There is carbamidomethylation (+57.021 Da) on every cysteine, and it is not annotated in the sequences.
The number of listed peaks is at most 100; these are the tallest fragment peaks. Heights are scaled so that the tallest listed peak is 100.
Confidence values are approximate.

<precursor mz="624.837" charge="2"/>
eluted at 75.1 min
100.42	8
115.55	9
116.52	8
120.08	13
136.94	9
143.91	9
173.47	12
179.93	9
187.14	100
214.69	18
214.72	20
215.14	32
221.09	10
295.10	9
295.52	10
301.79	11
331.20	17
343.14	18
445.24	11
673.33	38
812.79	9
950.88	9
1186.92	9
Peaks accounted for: 331.20 y3 +PSK | 445.24 y4 +N | 673.33 y6 +PM | 215.14 b2 +TI | 187.14 a2 | 343.14 internal PMN | 120.08 F immonium
Suggested sequence: TIFTLPMNPSK
How sure: 90%
Mods: none; Formula: C57H93N13O16S; Theoretical neutral mass: 1247.6584 Da; Explained intensity: 57%; Cleavages seen: 4 of 10; Precursor neutral mass: 1247.659 Da

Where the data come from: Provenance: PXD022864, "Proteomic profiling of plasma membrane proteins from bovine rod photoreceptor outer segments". The study's record names Bos taurus and Mus musculus. The sample: material: retina serial section; section number: 1. The proteins underwent trypsin digestion. Instrument and fragmentation method: Q Exactive HF, HCD.